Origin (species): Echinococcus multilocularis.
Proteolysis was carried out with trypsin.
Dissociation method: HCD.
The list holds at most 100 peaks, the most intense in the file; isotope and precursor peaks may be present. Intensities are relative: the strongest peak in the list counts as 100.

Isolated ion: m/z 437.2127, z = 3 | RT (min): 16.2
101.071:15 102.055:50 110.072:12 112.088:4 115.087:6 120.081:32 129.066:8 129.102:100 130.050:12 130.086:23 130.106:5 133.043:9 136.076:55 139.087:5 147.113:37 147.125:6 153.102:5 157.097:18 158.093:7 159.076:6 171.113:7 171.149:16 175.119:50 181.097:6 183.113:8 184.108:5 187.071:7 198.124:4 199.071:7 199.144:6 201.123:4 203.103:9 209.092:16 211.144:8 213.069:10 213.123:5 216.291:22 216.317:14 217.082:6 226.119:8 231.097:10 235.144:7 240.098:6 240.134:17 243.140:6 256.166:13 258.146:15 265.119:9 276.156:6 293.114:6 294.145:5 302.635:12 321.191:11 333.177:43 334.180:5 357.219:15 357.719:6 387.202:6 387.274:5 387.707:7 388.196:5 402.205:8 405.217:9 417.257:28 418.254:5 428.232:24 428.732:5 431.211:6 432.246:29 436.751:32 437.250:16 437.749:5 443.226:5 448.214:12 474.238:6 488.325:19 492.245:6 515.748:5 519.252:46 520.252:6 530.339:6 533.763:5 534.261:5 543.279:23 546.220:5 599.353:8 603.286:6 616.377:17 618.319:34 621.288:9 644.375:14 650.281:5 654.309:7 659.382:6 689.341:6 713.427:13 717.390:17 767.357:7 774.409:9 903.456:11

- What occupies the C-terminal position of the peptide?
  K (lysine).

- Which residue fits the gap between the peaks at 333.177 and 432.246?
  Gap of 99.069 observed, consistent with residue mass 99.068 for valine (V).

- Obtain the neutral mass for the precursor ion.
  1308.616 Da, i.e. (m/z − 1.00728) × 3.

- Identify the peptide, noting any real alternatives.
  * KEFSEEQVGEK: 99%

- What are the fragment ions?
  147.11 [y1]; 276.16 [y2]; 333.18 [y3]; 432.25 [y4]; 689.34 [y6]; 258.15 [b2]; 405.22 [b3]; 492.25 [b4]; 621.29 [b5]; 129.10 [y1-H2O]; 130.09 [y1-NH3]; 543.28 [y5-NH3]; 240.13 [b2-H2O]; 387.20 [b3-H2O]; 474.24 [b4-H2O]; 302.64 [b5-NH3^2]; 431.21 [parent-H2O^3]; 101.07 [imm Q]; 102.06 [imm E]; 120.08 [imm F]; 130.11 [y1-H2O M+1]; 334.18 [y3 M+1]
Likely co-fragmented peptide: NKYEDEINKR/3 at m/z 436.89, with 175.12 [y1]; 417.26 [y3]; 530.34 [y4]; 650.28 [b5]; 659.38 [y5]; 774.41 [y6]; 903.46 [y7]